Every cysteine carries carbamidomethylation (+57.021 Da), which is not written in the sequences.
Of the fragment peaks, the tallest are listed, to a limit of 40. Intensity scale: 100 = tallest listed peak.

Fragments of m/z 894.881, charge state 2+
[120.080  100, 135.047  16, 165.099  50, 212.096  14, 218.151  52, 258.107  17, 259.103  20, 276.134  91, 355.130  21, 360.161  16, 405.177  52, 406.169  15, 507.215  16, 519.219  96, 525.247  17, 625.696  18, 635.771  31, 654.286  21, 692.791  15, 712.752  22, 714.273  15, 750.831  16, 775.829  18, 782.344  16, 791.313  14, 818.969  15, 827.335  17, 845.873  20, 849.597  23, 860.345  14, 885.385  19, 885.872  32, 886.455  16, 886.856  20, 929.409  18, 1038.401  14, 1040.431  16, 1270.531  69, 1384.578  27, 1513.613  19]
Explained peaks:
imm F 120.080
b4 519.219
b2 276.134
y10 1270.531
y2 218.151
b3 405.177
precursor-H2O 2+ 885.872
y10 2+ 635.771
y11 1384.578
y5 654.286
b2-NH3 259.103
y12 1513.613
y7 929.409
int(QE) 258.107
y4 525.247
y8-H2O 1040.431
y6 782.344
y11 2+ 692.791
b6-NH3 714.273
b7 860.345
Proposed sequence: FQENPDEFQECFAK 99%
PTMs: only the fixed ones; Formula: C79H109N19O27S; Intensity explained: 66%; Bond coverage: 8 of 13; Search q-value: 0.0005; From protein: Catalase-peroxidase (perA, I3R5Q4); Protein positions: 371-384; Organism: Haloferax mediterranei; Neutral mass: 1787.747 Da

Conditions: This one is from Haloferax mediterranei ATCC 33500. Sample details: strain: R-4 (ATCC 33500); material: membrane fraction (detergent micelles); genotype: wild type; treatment: anaerobic with 50 mM nitrate (denitrifying); time: 6 days anaerobic incubation; medium: 20% salt water with 0.5% yeast extract; extract: Triton X-100 solubilised membrane proteins; method: reversed-phase peptide LC, positive ESI QTOF, Auto MS/MS. Cleavage enzyme: trypsin. The technique used to fragment the peptides was CID.